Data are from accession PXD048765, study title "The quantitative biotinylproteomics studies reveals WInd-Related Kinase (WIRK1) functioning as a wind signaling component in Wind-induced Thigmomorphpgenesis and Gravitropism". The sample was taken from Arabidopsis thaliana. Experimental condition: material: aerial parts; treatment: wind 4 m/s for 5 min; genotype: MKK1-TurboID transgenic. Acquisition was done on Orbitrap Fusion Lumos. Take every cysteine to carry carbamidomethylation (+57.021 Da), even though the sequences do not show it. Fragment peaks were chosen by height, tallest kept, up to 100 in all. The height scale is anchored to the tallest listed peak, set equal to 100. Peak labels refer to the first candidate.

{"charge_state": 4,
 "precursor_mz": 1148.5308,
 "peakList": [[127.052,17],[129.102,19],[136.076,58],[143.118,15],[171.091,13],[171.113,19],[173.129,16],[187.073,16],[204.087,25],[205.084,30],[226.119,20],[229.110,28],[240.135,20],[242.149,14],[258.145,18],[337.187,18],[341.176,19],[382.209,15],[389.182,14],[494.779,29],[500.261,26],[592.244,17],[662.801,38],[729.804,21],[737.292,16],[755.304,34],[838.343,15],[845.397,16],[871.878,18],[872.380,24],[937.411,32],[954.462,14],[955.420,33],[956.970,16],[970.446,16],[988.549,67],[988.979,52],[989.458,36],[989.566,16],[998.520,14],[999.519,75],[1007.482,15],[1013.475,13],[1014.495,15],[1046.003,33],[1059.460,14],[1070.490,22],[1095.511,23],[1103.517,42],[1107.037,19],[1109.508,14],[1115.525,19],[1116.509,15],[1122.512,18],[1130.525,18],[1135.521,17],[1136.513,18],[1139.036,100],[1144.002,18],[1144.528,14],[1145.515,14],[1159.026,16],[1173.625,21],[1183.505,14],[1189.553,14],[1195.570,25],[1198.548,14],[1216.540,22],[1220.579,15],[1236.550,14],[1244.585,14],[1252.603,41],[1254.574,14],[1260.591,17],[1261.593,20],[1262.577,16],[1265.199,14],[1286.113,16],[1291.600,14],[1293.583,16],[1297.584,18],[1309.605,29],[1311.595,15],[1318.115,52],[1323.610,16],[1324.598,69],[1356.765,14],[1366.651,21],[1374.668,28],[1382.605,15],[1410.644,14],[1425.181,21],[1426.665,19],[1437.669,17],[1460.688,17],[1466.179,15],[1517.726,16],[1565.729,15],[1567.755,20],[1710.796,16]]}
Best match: no reliable match